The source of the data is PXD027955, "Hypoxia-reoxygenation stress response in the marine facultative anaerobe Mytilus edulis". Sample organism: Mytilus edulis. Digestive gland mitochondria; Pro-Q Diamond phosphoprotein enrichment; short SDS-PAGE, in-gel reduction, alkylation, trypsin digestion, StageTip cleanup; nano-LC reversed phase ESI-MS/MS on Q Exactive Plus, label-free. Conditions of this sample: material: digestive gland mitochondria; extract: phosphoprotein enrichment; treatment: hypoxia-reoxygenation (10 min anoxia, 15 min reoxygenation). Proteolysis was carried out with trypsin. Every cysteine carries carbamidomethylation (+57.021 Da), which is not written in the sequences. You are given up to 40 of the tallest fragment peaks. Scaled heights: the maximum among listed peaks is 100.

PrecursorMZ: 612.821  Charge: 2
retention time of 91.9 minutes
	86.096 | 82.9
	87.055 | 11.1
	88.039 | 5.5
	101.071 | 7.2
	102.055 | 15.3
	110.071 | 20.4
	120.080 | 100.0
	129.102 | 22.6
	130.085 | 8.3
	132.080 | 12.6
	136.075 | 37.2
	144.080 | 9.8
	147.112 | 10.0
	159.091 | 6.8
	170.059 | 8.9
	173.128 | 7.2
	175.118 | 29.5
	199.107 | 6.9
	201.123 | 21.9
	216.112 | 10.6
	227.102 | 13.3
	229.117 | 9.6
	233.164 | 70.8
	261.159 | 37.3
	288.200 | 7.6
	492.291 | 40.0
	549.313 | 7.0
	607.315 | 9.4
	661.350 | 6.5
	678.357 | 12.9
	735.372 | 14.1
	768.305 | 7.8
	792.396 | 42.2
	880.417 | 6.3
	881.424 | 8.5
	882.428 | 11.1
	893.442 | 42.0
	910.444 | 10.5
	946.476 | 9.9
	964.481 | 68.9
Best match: FLATGGADGFLR
Estimated confidence: 0.99
Lower-ranked matches: none found
PTMs: none
Chemical formula: C56H85N15O16
Theoretical neutral mass: 1223.6299 Da
Matched intensity: 66%
Bond coverage: 9 of 11
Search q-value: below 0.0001
From protein: PREB (MEDL_9199, A0A8S3QFF7)
Residues: 166-177
Species: Mytilus edulis
Residues the ladder does not order: F1-L2, G9-F10
Ion assignments: 86.096 L/I immonium, 88.039 D immonium, 120.080 F immonium, 175.118 y1, 233.164 a2, 261.159 b2, 288.200 y2, 492.291 y4, 607.315 y5, 678.357 y6, 735.372 y7, 792.396 y8, 893.442 y9, 946.476 y10-H2O, 964.481 y10